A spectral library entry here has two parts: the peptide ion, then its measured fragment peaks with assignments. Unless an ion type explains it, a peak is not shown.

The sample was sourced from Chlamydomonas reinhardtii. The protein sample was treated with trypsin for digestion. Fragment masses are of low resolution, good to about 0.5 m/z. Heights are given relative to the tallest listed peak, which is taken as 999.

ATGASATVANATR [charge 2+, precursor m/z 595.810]
276.08 95 y(2)
370.08 78 b(5)-H2O
441.15 141 b(6)-H2O
459.27 64 b(6)
461.18 219 y(4)
500.91 64 y(11)-H2O++
509.93 106 y(11)++
532.23 543 y(5)
533.30 125 y(5) M+1
560.32 115 b(7) or y(12)++
586.63 999 precursor-H2O++
631.37 203 y(6)
641.32 189 b(8)-H2O
642.31 75 b(8)-H2O M+1
659.22 150 b(8)
712.31 154 b(9)-H2O
732.34 383 y(7)
733.38 101 y(7) M+1
803.36 158 y(8)
804.45 85 y(8) M+1
890.44 209 y(9)
891.42 145 y(9) M+1
1018.64 78 y(11)
Chance of being right: 0.99

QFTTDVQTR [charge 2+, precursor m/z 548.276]
404.27 88 y(3)
503.33 93 y(4)
504.33 24 y(4) M+1
539.47 999 precursor-H2O++
576.23 46 b(5)-NH3
618.36 70 y(5)
675.32 54 b(6)-NH3
719.39 35 y(6)
Chance of being right: 0.99